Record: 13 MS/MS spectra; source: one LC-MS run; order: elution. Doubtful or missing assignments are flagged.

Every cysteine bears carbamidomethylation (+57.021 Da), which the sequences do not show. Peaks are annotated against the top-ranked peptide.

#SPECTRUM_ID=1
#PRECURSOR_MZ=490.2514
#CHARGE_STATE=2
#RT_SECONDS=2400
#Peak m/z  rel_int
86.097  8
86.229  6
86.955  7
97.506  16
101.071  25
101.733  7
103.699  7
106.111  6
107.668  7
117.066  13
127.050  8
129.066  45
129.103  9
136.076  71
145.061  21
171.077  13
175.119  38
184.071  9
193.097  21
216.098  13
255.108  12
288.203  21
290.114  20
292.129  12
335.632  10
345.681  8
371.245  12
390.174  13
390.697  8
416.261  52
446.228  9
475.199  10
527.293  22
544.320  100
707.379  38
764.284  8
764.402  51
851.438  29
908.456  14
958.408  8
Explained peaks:
175.12	y1+
288.20	y2+
416.26	y3+
544.32	y4+
707.38	y5+
764.40	y6+
851.44	y7+
908.46	y8+
129.07	b2+
216.10	b3+
527.29	y4-NH3+
345.68	y5-NH3++
255.11	b4-H2O+
101.07	a2+
117.07	int GS-CO
127.05	int GS-H2O
145.06	int GS
292.13	int YQ
86.10	imm. L/I
136.08	imm. Y
Top candidate: AGSGYQQLR
Confidence: high
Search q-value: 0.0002
Observed mass: 978.488 Da

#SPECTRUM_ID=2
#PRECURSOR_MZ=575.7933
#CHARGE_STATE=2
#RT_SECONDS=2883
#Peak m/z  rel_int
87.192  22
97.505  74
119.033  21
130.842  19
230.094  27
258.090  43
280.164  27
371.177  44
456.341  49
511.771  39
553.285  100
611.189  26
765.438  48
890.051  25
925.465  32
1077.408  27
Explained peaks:
553.29	y5+
765.44	y7+
925.47	y8+
511.77	y9++
371.18	int PCL
Top candidate: GAPCLVPGSHR
Confidence: fairly high
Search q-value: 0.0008
Observed mass: 1149.572 Da

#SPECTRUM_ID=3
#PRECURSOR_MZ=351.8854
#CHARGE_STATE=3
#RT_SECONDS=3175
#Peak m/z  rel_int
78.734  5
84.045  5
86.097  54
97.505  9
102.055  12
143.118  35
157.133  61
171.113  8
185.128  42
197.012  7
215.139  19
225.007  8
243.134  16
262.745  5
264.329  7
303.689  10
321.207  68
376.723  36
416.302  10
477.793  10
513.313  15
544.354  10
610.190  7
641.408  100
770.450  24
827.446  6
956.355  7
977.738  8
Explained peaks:
416.30	y3+
544.35	y4+
641.41	y5+
321.21	y5++
770.45	y6+
477.79	y8++
171.11	b2+
376.72	y6-H2O++
143.12	a2+
157.13	int AL-CO
185.13	int AL
215.14	int LE-CO
243.13	int LE
84.05	imm. E-H2O
86.10	imm. L/I
102.06	imm. E
Top candidate: VALEPQLRK
Confidence: high
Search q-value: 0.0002
Observed mass: 1052.634 Da

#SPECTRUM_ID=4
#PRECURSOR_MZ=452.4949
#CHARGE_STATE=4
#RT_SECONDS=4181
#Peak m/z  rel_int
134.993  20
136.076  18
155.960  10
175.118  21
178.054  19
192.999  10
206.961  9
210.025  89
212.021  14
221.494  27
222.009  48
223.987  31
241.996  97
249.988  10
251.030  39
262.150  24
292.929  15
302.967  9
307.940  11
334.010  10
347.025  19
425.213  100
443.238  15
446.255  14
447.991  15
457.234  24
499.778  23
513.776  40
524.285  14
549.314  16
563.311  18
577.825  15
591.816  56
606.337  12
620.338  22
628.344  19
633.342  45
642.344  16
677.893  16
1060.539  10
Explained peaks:
175.12	y1+
262.15	y2+
425.21	y3+
524.29	y4+
457.23	b8++
513.78	b9++
563.31	b10++
591.82	b11++
642.34	b12++
633.34	b12-H2O++
447.99	precursor-H2O++++
136.08	imm. Y
Top candidate: NRVNSGRELVGTVYSR
Confidence: high
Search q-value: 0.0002
Observed mass: 1805.950 Da

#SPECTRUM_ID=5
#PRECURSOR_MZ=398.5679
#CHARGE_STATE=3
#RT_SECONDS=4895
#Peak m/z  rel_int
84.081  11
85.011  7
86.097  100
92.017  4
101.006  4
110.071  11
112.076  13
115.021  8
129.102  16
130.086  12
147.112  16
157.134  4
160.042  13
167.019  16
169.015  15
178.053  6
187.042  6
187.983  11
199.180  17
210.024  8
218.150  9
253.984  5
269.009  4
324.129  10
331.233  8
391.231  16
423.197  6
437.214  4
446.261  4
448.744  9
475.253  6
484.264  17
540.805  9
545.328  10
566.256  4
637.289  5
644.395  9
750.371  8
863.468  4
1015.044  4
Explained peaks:
147.11	y1+
218.15	y2+
331.23	y3+
446.26	y4+
545.33	y5+
644.40	y6+
391.23	y7++
448.74	y8++
484.26	y9++
540.81	y10++
863.47	b8+
129.10	y1-H2O+
130.09	y1-NH3+
475.25	y9-H2O++
199.18	a2+
324.13	int ADH
423.20	int ADHV
437.21	int LADH
84.08	imm. K-NH3
86.10	imm. L/I
110.07	imm. H
Top candidate: ILADHVVDLAK
Confidence: high
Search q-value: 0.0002
Observed mass: 1192.682 Da

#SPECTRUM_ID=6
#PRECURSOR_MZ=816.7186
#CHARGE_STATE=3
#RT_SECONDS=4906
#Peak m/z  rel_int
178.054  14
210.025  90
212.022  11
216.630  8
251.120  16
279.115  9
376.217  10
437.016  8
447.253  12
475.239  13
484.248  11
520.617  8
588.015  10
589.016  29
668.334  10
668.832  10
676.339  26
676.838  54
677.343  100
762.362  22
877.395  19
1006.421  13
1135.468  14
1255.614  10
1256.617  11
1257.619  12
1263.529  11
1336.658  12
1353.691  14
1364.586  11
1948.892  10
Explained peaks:
376.22	y4+
447.25	y5+
762.36	y8+
877.40	y9+
1006.42	y10+
1135.47	y11+
1263.53	y13+
1364.59	y14+
Top candidate: LTAGGPGTQTTVTGAEEDGEEASAAK
Confidence: fairly high
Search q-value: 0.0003
Observed mass: 2447.134 Da

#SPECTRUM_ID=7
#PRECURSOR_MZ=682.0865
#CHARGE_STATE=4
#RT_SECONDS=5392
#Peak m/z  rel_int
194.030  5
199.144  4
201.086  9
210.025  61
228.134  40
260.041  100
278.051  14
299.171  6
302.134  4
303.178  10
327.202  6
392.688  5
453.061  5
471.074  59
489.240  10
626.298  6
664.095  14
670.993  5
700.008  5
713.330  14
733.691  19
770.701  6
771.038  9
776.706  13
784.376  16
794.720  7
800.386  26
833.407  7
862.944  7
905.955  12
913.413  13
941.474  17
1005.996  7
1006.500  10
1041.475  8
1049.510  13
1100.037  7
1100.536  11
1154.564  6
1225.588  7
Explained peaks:
303.18	y2+
489.24	y4+
626.30	y5+
713.33	y6+
784.38	y7+
392.69	y7++
913.41	y8+
1041.48	y9+
1154.56	y10+
1225.59	y11+
905.96	y17++
941.47	y18++
1006.00	y19++
670.99	y19+++
1049.51	y20++
700.01	y20+++
1100.04	y21++
733.69	y21+++
776.71	y22+++
800.39	y23+++
833.41	y24+++
228.13	b3+
327.20	b4+
199.14	int VV
201.09	int AE
302.13	int AET
1006.50	y19++ 13C
1100.54	y21++ 13C
Top candidate: GAVVAETSEASGVKDVALQEASHGEQR
Confidence: fairly high
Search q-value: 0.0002
Protein's organism: Trypanosoma cruzi
Observed mass: 2724.317 Da

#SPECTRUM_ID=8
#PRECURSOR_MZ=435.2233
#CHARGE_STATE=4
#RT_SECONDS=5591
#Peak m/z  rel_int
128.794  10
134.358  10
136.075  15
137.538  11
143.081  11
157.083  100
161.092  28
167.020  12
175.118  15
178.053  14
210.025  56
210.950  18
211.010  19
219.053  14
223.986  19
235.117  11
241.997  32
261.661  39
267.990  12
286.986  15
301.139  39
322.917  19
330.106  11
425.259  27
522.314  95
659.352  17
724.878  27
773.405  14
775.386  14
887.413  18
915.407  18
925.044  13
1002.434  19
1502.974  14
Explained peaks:
175.12	y1+
425.26	y3+
522.31	y4+
261.66	y4++
659.35	y10++
724.88	y11++
775.39	y12++
161.09	a2+
136.08	imm. Y
Top candidate: TSTMERYYALPHLR
Confidence: fairly high
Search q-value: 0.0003
Observed mass: 1736.864 Da

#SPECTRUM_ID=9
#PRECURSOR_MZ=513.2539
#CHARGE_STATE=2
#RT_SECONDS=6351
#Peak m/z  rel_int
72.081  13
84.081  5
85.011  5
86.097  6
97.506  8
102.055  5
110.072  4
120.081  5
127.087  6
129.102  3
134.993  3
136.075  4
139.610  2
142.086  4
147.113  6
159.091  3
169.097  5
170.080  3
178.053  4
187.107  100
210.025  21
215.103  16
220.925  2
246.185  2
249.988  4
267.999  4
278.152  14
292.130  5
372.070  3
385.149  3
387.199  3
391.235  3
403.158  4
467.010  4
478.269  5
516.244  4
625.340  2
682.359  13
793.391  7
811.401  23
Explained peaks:
147.11	y1+
278.15	y2+
391.24	y3+
478.27	y4+
625.34	y5+
682.36	y6+
811.40	y7+
215.10	b2+
129.10	y1-H2O+
793.39	y7-H2O+
187.11	a2+
292.13	int GFS
72.08	imm. V
84.08	imm. K-NH3
86.10	imm. L/I
102.06	imm. E
120.08	imm. F
Top candidate: DVEGFSLMK
Confidence: high
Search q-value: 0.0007
Observed mass: 1024.493 Da

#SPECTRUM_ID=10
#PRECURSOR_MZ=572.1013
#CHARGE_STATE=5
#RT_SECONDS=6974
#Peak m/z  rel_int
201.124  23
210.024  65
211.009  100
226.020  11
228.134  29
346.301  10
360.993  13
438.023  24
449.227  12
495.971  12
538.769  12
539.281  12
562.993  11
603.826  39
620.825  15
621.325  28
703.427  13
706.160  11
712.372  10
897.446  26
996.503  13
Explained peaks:
897.45	y7+
449.23	y7++
996.50	y8+
603.83	y10++
201.12	b2+
538.77	b10++
Top candidate: SIAEKGRYGNFQAEVPLVHYSSYLK
Confidence: low
Observed mass: 2855.470 Da

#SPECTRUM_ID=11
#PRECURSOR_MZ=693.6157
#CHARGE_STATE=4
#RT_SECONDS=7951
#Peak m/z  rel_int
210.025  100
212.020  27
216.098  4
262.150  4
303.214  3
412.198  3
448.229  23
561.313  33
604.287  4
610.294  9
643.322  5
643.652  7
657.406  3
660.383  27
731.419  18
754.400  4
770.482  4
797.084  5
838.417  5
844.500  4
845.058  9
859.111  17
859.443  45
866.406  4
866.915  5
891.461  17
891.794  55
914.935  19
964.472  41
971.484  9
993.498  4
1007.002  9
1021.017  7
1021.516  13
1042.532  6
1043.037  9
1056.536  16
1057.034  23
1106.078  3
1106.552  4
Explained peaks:
262.15	y2+
448.23	y3+
561.31	y4+
660.38	y5+
731.42	y6+
844.50	y7+
754.40	y20+++
797.08	y21+++
859.11	y22+++
891.46	y23+++
964.47	b17++
643.32	b17+++
1021.02	b18++
1056.54	b19++
1106.08	b20++
412.20	int PWQ
643.65	b17+++ 13C
859.44	y22+++ 13C
1021.52	b18++ 13C
1057.03	b19++ 13C
Top candidate: VPWQPSRFGRENLSASDLAVLWSR
Confidence: fairly high
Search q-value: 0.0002
Observed mass: 2770.434 Da

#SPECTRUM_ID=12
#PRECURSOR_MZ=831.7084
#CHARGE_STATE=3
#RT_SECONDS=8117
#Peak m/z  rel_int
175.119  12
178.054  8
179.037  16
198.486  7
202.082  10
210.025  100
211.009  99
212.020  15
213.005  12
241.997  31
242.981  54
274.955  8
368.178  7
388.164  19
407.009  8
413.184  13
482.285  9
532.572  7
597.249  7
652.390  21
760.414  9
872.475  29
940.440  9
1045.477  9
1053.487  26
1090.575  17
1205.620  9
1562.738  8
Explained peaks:
175.12	y1+
482.29	y4+
652.39	y6+
872.48	y8+
1090.58	y10+
1205.62	y11+
1562.74	y15+
940.44	y17++
1053.49	y19++
202.08	b2+
388.16	b3+
413.18	int WPE
Top candidate: NSWPEWMDNGADAFGYGIGLHR
Confidence: fairly high
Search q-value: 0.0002
Observed mass: 2492.103 Da

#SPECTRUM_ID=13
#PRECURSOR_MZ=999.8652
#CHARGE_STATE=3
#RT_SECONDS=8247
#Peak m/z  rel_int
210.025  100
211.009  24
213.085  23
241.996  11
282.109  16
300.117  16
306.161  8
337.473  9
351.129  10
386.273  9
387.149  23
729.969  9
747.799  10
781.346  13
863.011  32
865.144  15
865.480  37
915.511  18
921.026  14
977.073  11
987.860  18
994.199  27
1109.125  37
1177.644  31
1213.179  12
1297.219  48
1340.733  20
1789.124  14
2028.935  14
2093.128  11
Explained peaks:
915.51	y8+
863.01	y16++
977.07	y18++
1109.13	y20++
1177.64	y21++
1213.18	y22++
1297.22	y24++
1340.73	y25++
781.35	b8+
213.09	b2-H2O+
300.12	b3-H2O+
387.15	b4-H2O+
994.20	precursor-NH3+++
Top candidate: (+42.01)-STSSPAAHYTIDTLRGVGLLPMQLALSR
Confidence: fairly high
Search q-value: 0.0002
Protein's organism: Trypanosoma cruzi
Observed mass: 2996.574 Da

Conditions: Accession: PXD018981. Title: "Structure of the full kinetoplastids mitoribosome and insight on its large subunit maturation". Organisms in this study: Leishmania tarentolae and Trypanosoma cruzi cruzi. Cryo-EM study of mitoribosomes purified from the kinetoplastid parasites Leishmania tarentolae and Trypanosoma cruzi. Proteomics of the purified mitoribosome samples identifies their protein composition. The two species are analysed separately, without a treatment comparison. The protease here was trypsin. Acquired on Q Exactive.